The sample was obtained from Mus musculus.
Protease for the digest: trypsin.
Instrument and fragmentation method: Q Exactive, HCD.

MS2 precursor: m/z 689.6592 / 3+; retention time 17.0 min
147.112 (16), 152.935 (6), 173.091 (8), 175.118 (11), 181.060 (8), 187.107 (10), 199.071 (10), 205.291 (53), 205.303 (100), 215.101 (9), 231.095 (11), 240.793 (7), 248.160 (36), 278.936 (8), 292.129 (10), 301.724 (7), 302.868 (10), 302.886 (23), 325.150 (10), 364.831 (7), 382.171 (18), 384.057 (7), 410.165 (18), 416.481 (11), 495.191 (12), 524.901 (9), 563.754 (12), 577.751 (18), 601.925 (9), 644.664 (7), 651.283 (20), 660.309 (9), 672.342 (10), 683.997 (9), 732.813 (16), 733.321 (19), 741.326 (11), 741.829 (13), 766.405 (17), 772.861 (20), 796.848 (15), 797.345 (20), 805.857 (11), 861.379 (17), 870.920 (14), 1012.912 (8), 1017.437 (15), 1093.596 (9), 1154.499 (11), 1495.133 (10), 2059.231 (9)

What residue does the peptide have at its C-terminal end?
Lysine, K.

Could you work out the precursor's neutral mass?
2065.956 Da, where the mass equals 3 times (m/z − 1.00728).

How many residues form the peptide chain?
It contains 18 residues.

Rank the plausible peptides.
[Gln->pyro-Glu]-QSGPGLHNQDHFYQQVTK, very strong

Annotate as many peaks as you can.
y2 (248.160); b12^2+ (651.283); y12^2+ (772.861); b14^2+ 13C (797.345); b11^2+ (577.751); b5 (410.165); a5 (382.171); y6 (766.405); b13^2+ (732.813); y1 (147.112); b10 (1017.437); b14^2+ (796.848); int HNQD (495.191); b11 (1154.499); b2 (199.071); b7 (660.309); b2-H2O (181.060)

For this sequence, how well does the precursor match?
Calc. m/z 689.6608, error -2.3 ppm.

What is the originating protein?
Protein transport protein Sec16A (Sec16a, E9QAT4), residues 1047 to 1064.

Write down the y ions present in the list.
y1, y2, y6 and y12.

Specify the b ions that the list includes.
b2, b5, b7, b10, b11, b12, b13 and b14.